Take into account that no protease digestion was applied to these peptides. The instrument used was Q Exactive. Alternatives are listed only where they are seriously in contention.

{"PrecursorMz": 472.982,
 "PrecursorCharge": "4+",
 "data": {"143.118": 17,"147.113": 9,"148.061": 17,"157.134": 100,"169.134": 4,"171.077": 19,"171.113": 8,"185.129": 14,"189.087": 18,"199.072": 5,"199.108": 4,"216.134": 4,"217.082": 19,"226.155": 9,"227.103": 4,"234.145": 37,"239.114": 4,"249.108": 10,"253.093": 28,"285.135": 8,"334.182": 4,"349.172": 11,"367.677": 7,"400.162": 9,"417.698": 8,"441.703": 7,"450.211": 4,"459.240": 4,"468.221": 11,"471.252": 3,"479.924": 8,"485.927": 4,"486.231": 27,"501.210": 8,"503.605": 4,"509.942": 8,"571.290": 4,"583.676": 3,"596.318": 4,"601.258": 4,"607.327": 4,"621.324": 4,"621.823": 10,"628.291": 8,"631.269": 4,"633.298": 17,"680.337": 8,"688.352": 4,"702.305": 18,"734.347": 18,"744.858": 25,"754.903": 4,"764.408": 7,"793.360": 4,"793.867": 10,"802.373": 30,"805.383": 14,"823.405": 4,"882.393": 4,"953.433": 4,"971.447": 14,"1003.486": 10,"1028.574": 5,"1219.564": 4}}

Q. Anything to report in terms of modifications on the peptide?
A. The answer is no.

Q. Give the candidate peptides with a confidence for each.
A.
#1 AITDEERAPTATFHDSK	very strong, 99%

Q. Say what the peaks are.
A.
* 147.113 = y1
* 234.145 = y2
* 349.172 = y3
* 486.231 = y4
* 633.298 = y5
* 734.347 = y6
* 367.677 = y6^2
* 805.383 = y7
* 1003.486 = y9
* 680.337 = y12^2
* 744.858 = y13^2
* 802.373 = y14^2
* 185.129 = b2
* 216.134 = y2-18
* 468.221 = y4-18
* 793.360 = y14-18^2
* 157.134 = a2
* 171.113 = int(PT-28)
* 189.087 = int(TD-28)
* 199.072 = int(TD-18)
* 199.108 = int(PT)
* 217.082 = int(TD)
* 253.093 = int(HD)
* 285.135 = int(FH)
* 400.162 = int(FHD)
* 501.210 = int(TFHD)

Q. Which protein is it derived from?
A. WD repeat and FYVE domain-containing protein 2 (Wdfy2, Q8BUB4, Mus musculus), residues 350 to 366.

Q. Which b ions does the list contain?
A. b2.

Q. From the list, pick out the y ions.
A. y1, y2, y3, y4, y5, y6, y7, y9, y12, y13 and y14.